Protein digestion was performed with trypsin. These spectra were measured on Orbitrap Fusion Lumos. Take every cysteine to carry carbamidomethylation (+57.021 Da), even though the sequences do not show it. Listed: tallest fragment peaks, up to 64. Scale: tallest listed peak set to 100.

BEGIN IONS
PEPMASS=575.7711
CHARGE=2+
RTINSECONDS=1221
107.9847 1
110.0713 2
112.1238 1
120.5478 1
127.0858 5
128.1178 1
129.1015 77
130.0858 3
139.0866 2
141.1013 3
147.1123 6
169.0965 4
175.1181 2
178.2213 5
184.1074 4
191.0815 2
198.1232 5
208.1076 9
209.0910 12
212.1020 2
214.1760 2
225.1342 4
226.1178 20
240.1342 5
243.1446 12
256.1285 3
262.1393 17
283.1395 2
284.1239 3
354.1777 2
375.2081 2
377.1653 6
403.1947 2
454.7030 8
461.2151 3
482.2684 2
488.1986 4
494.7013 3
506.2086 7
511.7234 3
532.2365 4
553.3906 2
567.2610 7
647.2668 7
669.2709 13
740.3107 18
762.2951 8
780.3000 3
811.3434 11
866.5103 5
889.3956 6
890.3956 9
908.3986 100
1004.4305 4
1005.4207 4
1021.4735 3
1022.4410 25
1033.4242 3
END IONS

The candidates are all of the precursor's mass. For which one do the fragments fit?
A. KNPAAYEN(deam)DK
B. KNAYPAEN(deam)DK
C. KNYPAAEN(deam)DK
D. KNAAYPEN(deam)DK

A = KNPAAYEN(deam)DK. Totals of matched b and y ions: 15 for A, 11 for B, 11 for C and 11 for D.

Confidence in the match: 99%
Interpreted peaks:
ion	m/z
y1-18	129.10
y1-17	130.09
PA-28 internal	141.10
y1	147.11
PA internal	169.10
NP-28 internal	184.11
NP internal	212.10
b2-18	225.13
b2-17	226.12
PAA internal	240.13
b2	243.14
y2	262.14
NPA internal	283.14
NPAA internal	354.18
y3	377.17
PAAY internal	403.19
y8(2+)	454.70
b5	482.27
y4-18	488.20
y4	506.21
y9(2+)	511.72
PAAYE internal	532.24
p-17(2+)	567.26
PAAYEN(deam) internal	647.27
y5	669.27
y6	740.31
y7	811.34
b8	889.40
y8	908.40
b9	1004.43
y9-17	1005.42
y9	1022.44